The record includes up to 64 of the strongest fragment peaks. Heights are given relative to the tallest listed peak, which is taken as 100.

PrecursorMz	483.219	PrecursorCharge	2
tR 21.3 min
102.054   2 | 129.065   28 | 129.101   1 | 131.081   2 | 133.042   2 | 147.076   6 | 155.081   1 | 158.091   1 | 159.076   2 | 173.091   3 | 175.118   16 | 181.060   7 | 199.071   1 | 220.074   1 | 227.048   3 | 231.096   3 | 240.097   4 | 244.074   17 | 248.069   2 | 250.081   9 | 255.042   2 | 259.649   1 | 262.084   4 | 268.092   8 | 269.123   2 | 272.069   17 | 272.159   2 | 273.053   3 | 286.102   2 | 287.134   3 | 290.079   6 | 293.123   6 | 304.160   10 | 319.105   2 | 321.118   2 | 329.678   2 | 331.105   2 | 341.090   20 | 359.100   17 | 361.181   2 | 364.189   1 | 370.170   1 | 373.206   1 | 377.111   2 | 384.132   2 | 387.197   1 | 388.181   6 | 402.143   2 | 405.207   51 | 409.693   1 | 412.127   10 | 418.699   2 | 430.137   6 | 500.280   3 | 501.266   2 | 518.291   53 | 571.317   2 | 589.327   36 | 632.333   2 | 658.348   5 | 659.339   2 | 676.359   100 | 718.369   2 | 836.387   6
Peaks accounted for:
y1 +R	175.118
y4 +ETL	518.291
y4(2+)	259.649
y5 +A	589.327
y6 +E	718.369
b2 +SC[Carbamidomethyl]	248.069
b3 +E	377.111
y1-NH3	158.091
y4-H2O	500.280
y4-NH3	501.266
y5-H2O	571.317
b3-H2O	359.100
b4-H2O	430.137
a2	220.074
E immonium	102.054
C(cam) immonium	133.042
Match: SC[Carbamidomethyl]EAETLR
P(correct): 0.90
PTMs: carbamidomethylation on C2
Calculated monoisotopic mass: 964.4284 Da
Bonds covered: 4 of 7
Organism: Mus musculus
Stretches of unproven order: S1-C2, E5-L7

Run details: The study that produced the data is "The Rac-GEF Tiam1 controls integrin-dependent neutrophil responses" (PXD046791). The sample derives from Mus musculus. The study asks how the Rac-GEF Tiam1 controls neutrophil adhesion, migration and effector responses. Proteins binding nucleotide-free GST-Rac1-G15A were pulled down from fMLP-stimulated wild type and Tiam1 knockout mouse neutrophils and identified by mass spectrometry. Digestion enzyme: trypsin. The spectra come from Orbitrap Fusion Lumos, and fragmentation was by HCD.